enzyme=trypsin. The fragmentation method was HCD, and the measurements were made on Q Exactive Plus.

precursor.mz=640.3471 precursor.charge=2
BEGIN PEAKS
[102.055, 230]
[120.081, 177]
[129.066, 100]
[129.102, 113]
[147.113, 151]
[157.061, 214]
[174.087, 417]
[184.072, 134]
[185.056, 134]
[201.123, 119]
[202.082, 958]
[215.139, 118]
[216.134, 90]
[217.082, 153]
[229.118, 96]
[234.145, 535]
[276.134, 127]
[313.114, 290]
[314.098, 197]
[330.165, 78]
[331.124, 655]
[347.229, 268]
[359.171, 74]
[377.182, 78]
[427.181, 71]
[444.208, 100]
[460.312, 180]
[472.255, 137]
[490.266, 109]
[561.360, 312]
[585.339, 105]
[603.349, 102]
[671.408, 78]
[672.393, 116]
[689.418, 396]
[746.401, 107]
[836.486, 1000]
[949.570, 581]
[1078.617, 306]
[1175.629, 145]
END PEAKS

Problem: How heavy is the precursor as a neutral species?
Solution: Neutral mass = 2 × (m/z − 1.00728) = 1278.680 Da.

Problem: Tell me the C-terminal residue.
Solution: Lysine, K.

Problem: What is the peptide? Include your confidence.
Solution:
1) NSELFQTLISK, almost certain

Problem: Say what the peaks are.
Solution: imm(E) 102.055; imm(F) 120.081; y1-H2O 129.102; y1 147.113; a2 174.087; b2-H2O 184.072; b2-NH3 185.056; int. IS 201.123; b2 202.082; int. TL 215.139; y2-H2O 216.134; int. SE 217.082; y2 234.145; int. FQ 276.134; b3-H2O 313.114; b3-NH3 314.098; int. SEL 330.165; b3 331.124; y3 347.229; int. FQT-H2O 359.171; int. FQT 377.182; b4-NH3 427.181; b4 444.208; y4 460.312; int. LFQT 490.266; y5 561.360; y6-H2O 671.408; y6-NH3 672.393; y6 689.418; y7 836.486; y8 949.570; y9 1078.617